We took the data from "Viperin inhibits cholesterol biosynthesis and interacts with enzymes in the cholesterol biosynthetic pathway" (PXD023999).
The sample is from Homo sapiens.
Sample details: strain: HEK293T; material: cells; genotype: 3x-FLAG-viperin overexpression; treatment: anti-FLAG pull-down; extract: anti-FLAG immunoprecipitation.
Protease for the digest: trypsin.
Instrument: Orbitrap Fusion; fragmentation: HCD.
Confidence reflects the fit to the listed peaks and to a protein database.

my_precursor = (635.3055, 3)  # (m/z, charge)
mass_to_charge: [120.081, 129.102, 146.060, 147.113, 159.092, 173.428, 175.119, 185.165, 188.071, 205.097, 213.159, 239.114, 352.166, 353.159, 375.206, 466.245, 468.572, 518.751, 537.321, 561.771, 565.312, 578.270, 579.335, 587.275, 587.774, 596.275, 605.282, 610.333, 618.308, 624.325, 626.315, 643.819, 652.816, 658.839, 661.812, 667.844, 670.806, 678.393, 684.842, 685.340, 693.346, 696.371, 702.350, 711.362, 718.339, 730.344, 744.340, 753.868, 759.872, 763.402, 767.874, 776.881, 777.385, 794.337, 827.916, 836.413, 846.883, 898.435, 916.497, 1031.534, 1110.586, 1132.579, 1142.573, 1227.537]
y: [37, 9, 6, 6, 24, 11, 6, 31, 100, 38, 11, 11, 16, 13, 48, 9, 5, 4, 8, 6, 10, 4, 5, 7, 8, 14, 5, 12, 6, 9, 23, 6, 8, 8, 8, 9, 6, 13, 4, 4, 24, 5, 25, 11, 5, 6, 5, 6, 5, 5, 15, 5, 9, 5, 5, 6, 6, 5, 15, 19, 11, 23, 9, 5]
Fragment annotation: 205.097 [y1] | 352.166 [y2] | 794.337 [y6] | 213.159 [b2] | 565.312 [b5] | 678.393 [b6] | 916.497 [b8] | 1110.586 [b10] | 624.325 [b11++] | 667.844 [b12++] | 711.362 [b13++] | 776.881 [b14++] | 658.839 [b12-H2O++] | 702.350 [b13-H2O++] | 767.874 [b14-H2O++] | 185.165 [a2] | 353.159 [int. TNH] | 466.245 [int. LTNH] | 120.081 [imm(F)] | 159.092 [imm(W)] | 777.385 [b14++ 13C]
Potential peptides: {"VLTNHIHTGHHSSMFW": "99%"}
Modifications: none
Precursor error: -0.1 ppm
Cleavages seen: 10 of 15
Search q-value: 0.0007
Measured neutral mass: 1902.895 Da
Peptide ends: one end was not made by the enzyme
Stretches of unproven order: V1-L2, T3-H5, H7-T8, G9-H10